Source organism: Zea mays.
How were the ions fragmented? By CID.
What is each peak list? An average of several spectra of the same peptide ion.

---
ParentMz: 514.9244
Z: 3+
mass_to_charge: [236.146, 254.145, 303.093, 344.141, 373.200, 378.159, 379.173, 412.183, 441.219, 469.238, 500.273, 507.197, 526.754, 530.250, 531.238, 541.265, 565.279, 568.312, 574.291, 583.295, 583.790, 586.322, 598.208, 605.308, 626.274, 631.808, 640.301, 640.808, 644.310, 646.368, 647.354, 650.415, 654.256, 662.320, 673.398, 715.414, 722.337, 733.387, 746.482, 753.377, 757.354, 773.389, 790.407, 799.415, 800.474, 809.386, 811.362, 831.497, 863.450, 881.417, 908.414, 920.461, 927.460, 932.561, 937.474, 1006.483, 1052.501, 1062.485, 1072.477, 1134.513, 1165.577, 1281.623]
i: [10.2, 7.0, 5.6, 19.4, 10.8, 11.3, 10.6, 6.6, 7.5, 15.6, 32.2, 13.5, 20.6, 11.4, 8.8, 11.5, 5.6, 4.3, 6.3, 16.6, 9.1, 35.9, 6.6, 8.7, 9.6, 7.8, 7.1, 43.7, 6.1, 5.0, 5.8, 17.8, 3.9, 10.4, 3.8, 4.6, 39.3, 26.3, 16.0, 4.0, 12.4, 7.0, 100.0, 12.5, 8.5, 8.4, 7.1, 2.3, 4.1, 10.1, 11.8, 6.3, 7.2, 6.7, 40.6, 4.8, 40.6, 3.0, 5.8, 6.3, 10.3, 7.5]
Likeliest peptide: VYDLDFGFGRPEK 0.99
Elemental formula: C72H103N17O21
Calculated mass: 1541.7514 Da
Share of listed intensity explained: 58%
Bond coverage: 9 of 12
Peak annotations: internal DLD (344.141) | y3 (373.200) | b3 (378.159) | y8^2 (469.238) | internal YDLD (507.197) | y9^2 (526.754) | y5-H2O (568.312) | y10-H2O^2 (574.291) | y10^2 (583.295) | y10^2 isotope (583.790) | y5 (586.322) | y11-H2O^2 (631.808) | y11^2 (640.808) | y12^2 (722.337) | y6 (733.387) | y7-NH3 (773.389) | y7 (790.407) | y8 (937.474) | y9 (1052.501) | y10 (1165.577)